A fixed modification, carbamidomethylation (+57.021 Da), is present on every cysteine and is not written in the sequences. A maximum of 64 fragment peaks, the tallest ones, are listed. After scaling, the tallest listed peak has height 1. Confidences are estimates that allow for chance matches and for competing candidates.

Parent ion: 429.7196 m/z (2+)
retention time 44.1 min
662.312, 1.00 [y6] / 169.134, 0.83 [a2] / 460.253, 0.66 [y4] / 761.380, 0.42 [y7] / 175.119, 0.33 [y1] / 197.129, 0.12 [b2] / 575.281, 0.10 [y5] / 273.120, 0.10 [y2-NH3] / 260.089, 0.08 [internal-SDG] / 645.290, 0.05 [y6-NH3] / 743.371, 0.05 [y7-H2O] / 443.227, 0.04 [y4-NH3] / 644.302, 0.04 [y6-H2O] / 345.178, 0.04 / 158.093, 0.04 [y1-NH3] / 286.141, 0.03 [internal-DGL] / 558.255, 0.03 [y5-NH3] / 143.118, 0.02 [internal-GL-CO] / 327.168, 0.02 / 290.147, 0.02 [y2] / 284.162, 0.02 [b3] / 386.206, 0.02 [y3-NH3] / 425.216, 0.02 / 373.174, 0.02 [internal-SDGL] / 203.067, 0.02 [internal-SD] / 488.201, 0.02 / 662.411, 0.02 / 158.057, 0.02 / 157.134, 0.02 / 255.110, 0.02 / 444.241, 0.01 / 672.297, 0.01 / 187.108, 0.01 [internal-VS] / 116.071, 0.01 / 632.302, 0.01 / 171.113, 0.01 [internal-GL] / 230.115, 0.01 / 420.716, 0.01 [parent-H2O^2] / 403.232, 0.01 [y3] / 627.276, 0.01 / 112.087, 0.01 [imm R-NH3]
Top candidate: PVSDGLDR
Estimated confidence: high, 99%
Modified residues: none | Elemental formula: C35H59N11O14 | Mass error: +0.4 ppm | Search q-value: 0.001 | Source protein: 5-methyltetrahydropteroyltriglutamate--homocysteine methyltransferase (metE, P9WK07) | Location: 93-100 | Taxon: Mycobacterium tuberculosis | Peptide ends: one end was not made by the enzyme | Order not shown by the fragments: none

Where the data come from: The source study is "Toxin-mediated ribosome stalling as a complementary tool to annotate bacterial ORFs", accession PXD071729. organism=Mycobacterium tuberculosis H37Rv. The enzyme used for digestion was trypsin. Mass spectrometer: Orbitrap Eclipse.